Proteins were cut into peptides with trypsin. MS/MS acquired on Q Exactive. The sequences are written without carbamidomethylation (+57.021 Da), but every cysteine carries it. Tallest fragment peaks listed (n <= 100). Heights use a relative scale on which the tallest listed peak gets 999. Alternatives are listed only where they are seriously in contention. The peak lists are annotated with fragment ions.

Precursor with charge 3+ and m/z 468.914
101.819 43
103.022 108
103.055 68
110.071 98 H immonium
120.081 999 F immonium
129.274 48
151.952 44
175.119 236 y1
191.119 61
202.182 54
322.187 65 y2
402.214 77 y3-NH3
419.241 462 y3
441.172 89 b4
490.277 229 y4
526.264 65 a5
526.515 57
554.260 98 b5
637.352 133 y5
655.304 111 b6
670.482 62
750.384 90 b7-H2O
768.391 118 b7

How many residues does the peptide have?
Peptide length = 12 residues.

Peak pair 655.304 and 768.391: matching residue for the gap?
gap=113.087; residue=leucine or isoleucine (L/I); residue mass=113.084

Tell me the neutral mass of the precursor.
Computed: 1403.720 Da. Method: (m/z − 1.00728) × 3.

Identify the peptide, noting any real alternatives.
1) SDTHITLFAPFR - near certain

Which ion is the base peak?
The peak at m/z 120.081 belongs to F immonium, i.e. the immonium ion of phenylalanine.

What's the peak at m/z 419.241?
You are looking at y3 at m/z 419.241, which corresponds to the last 3 residues (PFR), charge 1+.